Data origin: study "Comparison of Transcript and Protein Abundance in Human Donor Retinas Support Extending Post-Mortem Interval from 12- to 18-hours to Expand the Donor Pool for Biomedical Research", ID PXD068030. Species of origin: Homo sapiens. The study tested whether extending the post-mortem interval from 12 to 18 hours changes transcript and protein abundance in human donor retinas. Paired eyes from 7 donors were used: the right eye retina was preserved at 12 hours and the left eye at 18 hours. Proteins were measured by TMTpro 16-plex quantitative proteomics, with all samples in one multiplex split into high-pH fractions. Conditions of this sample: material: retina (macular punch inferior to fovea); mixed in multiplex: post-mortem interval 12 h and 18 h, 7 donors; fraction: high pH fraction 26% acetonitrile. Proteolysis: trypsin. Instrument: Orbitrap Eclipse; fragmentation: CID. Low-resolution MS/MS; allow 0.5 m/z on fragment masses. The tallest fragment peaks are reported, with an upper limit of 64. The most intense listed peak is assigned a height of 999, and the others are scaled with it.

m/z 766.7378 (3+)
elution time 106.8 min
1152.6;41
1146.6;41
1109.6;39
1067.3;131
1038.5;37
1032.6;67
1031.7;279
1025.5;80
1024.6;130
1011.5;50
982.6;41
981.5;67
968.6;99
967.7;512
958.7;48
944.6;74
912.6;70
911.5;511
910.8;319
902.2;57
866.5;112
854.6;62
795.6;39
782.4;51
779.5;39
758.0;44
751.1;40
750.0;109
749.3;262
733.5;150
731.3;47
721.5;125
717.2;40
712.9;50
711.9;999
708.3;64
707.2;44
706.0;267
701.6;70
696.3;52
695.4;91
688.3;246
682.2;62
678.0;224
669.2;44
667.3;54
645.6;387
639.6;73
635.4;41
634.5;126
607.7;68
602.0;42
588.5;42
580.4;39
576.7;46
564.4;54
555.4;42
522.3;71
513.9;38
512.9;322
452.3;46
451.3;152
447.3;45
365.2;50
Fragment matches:
* 365.2 = y3 +QAF
* 944.6 = y8
* 1146.6 = y10 +DS
* 695.4 = b3 +[TMTpro]-NYI
* 782.4 = b4 +S
* 911.5 = b5 +E
* 1024.6 = b6 +I
* 512.9 = b6²⁺
* 1152.6 = b7 +Q
* 634.5 = b8²⁺ +D
* 678.0 = b9²⁺ +S
* 854.6 = b12²⁺ +PQQ
* 910.8 = b13²⁺ +L
* 967.7 = b14²⁺ +L
* 1067.3 = b16²⁺ +QA
* 1031.7 = b15²⁺ or y9
* 696.3 = b3 13C
* 912.6 = b5 13C
* 1025.5 = b6 13C
Top hit: [TMTpro]-NYISEIQDSPQQLLQAF (99%)
Formula: C97[13C]7H161N23[15N]2O33 | Monoisotopic mass: 2297.1864 Da | Precursor mass error: +2.2 ppm | Explained intensity: 41% | Cleavages seen: 11 of 16 | Measured neutral mass: 2297.192 Da | Residues whose order the peaks leave open: N1-I3, P10-Q12, Q15-A16